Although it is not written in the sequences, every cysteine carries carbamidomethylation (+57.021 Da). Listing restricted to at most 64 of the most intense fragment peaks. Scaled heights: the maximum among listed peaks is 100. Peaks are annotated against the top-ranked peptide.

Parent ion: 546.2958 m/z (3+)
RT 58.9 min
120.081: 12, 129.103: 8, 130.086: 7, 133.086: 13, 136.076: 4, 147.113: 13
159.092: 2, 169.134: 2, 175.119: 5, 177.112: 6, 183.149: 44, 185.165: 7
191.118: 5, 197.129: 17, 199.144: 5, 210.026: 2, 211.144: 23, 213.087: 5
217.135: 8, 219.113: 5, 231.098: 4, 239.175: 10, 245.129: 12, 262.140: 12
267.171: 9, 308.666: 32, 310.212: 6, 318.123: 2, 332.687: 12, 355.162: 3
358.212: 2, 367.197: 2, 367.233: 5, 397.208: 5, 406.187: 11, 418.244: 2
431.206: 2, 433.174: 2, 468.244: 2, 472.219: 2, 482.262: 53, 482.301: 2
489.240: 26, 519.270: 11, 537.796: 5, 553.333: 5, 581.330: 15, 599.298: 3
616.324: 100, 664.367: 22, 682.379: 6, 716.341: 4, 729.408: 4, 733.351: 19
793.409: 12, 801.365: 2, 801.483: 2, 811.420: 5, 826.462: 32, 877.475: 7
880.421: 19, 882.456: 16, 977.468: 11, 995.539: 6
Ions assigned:
  175.119 y1
  406.187 y3
  519.270 y4
  616.324 y5
  308.666 y5(2+)
  729.408 y6
  826.462 y7
  197.129 b2
  310.212 b3
  367.233 b4
  482.262 b5
  581.330 b6
  682.379 b7
  811.420 b8
  318.123 y2-NH3
  599.298 y5-NH3
  664.367 b7-H2O
  793.409 b8-H2O
  169.134 a2
  553.333 a6
  183.149 int PL-CO
  211.144 int PL
  213.087 int TE-H2O
  231.098 int TE
Best candidate: (+26)-LGIGDVTEPLPLACR
How sure: strong, 90%
Modifications: an acetaldehyde adduct on the N-terminus | Calculated mass: 1635.8654 Da | Matched intensity: 59% | Protein: LL-diaminopimelate aminotransferase (dapL, Q55828) | Species: Synechocystis sp.

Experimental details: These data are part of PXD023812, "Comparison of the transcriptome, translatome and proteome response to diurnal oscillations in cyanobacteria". Sample: Synechocystis sp. PCC 6803 substr. GT-I. Conditions of this sample: strain: PCC 6803 substrain GT-I; material: cells; medium: BG-11; setting: turbidostat photobioreactor, artificial day-night light regime, 7% CO2. The enzyme used for digestion was trypsin. Instrument: Q Exactive HF, HCD.